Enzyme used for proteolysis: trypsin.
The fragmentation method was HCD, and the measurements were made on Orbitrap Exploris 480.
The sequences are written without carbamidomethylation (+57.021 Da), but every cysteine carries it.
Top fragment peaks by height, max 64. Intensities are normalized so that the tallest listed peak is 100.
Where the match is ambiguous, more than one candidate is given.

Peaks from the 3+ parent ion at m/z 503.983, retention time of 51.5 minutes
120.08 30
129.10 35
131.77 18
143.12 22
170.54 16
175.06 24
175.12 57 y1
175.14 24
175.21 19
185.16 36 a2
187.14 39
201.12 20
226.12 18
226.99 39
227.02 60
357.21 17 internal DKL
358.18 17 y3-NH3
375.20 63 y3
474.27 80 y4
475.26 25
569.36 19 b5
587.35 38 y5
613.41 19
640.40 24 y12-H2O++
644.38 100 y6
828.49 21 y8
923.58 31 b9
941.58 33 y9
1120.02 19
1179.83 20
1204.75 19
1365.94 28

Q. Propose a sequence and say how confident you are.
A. IVDKLLALGLVAER, 99%

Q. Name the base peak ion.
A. What appears at m/z 644.38 is y6, namely the last 6 residues (GLVAER), charge 1+.

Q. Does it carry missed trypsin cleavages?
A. 1 altogether: after K4.

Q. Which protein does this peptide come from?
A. Protein timeless homolog (TIMELESS, Q9UNS1), residues 927 to 940.